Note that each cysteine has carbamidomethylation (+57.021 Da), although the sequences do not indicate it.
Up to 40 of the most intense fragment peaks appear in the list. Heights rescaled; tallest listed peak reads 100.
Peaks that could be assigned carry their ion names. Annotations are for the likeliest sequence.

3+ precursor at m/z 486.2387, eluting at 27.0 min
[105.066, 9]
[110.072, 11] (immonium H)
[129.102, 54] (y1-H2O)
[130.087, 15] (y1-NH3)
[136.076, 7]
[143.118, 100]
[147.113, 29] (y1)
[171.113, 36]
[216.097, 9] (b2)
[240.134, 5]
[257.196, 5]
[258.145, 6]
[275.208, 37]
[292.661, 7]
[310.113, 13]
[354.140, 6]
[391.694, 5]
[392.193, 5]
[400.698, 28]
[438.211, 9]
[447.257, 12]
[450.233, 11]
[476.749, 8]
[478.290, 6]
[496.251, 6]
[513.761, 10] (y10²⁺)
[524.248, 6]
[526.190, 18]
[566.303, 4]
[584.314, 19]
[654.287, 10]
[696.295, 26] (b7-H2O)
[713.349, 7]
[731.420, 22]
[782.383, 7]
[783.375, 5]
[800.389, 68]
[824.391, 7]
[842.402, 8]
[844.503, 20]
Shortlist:
- SQQSPEGTSHGLTK (weak)
Measured neutral mass: 1455.694 Da

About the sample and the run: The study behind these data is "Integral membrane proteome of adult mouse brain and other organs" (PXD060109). Material from Mus musculus was analysed. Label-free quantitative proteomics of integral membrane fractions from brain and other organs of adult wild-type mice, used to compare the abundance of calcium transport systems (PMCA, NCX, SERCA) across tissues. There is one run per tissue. Recorded for this sample: genotype: wild type; material: kidney; extract: integral membrane fraction (carbonate-extracted); time: adult. Peptides were generated by digestion with trypsin.